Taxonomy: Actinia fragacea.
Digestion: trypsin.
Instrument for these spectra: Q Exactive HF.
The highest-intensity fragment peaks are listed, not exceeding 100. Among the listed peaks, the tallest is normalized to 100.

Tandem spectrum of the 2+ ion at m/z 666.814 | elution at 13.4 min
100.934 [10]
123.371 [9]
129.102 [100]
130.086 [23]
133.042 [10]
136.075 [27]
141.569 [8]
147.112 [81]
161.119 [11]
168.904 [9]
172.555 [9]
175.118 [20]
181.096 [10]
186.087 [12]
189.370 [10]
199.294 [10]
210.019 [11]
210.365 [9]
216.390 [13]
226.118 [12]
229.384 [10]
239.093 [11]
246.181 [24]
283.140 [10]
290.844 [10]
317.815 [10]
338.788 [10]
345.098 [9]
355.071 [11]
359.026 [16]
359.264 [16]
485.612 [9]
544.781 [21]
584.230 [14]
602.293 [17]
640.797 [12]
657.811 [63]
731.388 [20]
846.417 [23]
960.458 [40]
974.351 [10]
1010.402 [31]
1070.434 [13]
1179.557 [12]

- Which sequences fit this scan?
  1) EDKNDNEELVK [0.90]

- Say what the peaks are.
  129.10 -> y1-H2O, 130.09 -> y1-NH3, 147.11 -> y1, 246.18 -> y2, 359.26 -> y3, 544.78 -> y9 2+, 584.23 -> b5-H2O, 602.29 -> y10 2+, 657.81 -> parent-H2O 2+, 731.39 -> y6, 846.42 -> y7, 960.46 -> y8

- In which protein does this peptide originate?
  Vesicle-associated membrane protein-associated protein B-like (LOC116292475, A0A6P8HL52, Actinia tenebrosa), residues 200 to 210.